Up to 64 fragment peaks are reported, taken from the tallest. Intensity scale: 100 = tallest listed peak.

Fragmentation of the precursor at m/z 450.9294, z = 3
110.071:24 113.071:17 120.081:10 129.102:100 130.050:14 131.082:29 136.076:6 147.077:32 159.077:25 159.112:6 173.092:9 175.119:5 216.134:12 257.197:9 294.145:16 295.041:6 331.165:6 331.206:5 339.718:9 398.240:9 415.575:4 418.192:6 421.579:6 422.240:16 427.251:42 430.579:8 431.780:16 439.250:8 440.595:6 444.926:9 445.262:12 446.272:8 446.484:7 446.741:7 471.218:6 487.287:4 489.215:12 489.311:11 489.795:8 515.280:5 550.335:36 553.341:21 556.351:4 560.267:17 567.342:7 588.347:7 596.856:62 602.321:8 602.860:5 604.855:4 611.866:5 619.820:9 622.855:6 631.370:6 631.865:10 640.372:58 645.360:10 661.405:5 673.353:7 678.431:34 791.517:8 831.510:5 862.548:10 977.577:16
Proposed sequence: ASSKDAIKKKFQ, probability 99%
Modified residues: none; Molecular formula: C60H103N17O18; Mass error: -0.2 ppm; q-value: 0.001; Observed mass: 1349.766 Da; Residues whose order the peaks leave open: none
Assigned peaks: 120.081 imm. F; 130.050 y1-NH3; 131.082 a2; 147.077 y1; 159.077 b2; 216.134 internal SK; 257.197 internal KK; 294.145 y2; 331.206 y5-NH3(2+); 339.718 y5(2+); 398.240 y10(3+); 418.192 internal SSKD; 422.240 y3; 427.251 y11(3+); 431.780 y7(2+); 444.926 precursor-H2O(3+); 445.262 precursor-H2O(3+) isotope; 471.218 b5-H2O; 550.335 y4; 553.341 y9(2+); 560.267 b6; 588.347 y10-NH3(2+); 596.856 y10(2+); 602.860 b11(2+); 631.370 y11-H2O(2+); 631.865 y11-NH3(2+); 640.372 y11(2+); 645.360 a7; 661.405 y5-NH3; 673.353 b7; 678.431 y5; 791.517 y6; 862.548 y7; 977.577 y8

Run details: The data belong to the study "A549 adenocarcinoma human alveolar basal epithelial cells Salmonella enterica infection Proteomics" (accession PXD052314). Species in the dataset: Escherichia coli and Homo sapiens. Sample conditions: strain: A549; material: cells. The peptides under study were measured in the absence of a protease digestion step. Instrument used: Orbitrap Exploris 480. Fragmentation used: HCD.